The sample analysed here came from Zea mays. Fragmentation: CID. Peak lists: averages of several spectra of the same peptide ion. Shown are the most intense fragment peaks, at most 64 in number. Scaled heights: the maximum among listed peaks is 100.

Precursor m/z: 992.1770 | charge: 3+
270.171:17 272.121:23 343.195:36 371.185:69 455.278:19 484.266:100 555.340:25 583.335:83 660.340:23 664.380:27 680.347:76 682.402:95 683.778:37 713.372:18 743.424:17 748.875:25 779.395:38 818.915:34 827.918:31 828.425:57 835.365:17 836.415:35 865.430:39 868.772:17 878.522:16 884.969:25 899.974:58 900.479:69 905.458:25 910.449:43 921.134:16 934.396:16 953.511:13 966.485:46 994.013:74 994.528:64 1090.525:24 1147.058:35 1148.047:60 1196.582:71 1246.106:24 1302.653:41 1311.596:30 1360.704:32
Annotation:
660.340: y5
680.347: y12^2
779.395: y14^2
836.415: y15^2
966.485: y17^2
1147.058: y20^2
1196.582: y21^2
1246.106: y22^2
1302.653: y23^2
272.121: b3
371.185: b4
484.266: b5
583.335: b6
682.402: b7
827.918: y15-NH3^2
664.380: b7-H2O
343.195: a4
555.340: a6
270.171: internal-GVL
828.425: y15-NH3^2+i
ID: DVGVLVVNC(+57.02)SLFNPTPSLSAMIVNHYK (90%)
PTMs: carbamidomethylation on C9
Molecular formula: C133H212N34O39S2
Explained intensity: 55%
Bond coverage: 10 of 26
Stretches of unproven order: D1-G3, N8-S10, L11-F12, P14-T15, P16-I22, V23-K27